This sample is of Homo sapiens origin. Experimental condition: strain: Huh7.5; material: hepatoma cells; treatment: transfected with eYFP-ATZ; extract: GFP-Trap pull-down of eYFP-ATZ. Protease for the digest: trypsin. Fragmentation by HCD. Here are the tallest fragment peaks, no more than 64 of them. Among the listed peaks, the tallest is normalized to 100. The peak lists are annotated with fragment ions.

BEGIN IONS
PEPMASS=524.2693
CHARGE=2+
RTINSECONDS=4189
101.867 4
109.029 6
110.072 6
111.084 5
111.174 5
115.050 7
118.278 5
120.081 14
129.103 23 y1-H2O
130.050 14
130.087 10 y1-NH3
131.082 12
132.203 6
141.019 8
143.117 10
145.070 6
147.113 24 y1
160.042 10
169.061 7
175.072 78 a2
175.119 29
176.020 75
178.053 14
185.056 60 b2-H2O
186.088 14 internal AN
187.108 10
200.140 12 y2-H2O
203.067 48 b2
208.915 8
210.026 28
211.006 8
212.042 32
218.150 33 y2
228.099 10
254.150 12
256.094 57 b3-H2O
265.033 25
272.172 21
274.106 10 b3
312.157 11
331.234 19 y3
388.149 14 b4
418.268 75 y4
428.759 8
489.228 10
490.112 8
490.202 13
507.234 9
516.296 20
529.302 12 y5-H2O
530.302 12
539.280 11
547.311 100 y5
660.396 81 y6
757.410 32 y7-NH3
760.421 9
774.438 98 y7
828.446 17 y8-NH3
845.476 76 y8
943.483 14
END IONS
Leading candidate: DSANLESLAK
How sure: almost certain, 99%
Modified residues: none | Monoisotopic mass: 1046.5244 Da | Explained intensity: 63% | Backbone bonds with an ion: 8 of 9 | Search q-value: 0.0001 | From protein: Dual specificity protein phosphatase 9 (DUSP9, Q99956) | Species: Homo sapiens | Observed mass: 1046.524 Da | Order not fixed by the main ion series: D1-S2